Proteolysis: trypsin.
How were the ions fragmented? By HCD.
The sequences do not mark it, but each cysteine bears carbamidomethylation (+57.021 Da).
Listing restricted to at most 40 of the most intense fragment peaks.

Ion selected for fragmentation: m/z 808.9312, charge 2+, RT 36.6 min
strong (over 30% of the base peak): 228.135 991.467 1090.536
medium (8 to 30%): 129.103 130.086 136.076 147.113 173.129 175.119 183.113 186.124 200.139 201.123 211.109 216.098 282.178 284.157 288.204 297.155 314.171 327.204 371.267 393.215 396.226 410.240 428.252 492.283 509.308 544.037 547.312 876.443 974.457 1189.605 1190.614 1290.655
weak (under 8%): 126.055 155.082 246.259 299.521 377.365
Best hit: LNVTVVDSNQSALEK - secure, 99%
PTMs: none
Monoisotopic mass: 1615.8417 Da
Bond coverage: 8 of 14
Precursor neutral mass: 1615.848 Da
Fragment matches: 147.113 y1, 547.312 y5, 876.443 y8, 991.467 y9, 1090.536 y10, 1189.605 y11, 1290.655 y12, 228.135 b2, 327.204 b3, 428.252 b4, 129.103 y1-H2O, 130.086 y1-NH3, 211.109 b2-NH3, 410.240 b4-H2O, 509.308 b5-H2O, 200.139 a2, 173.129 int. VT-CO, 183.113 int. VT-H2O, 201.123 int. VT, 216.098 int. QS, 314.171 int. VVD, 1190.614 y11 13C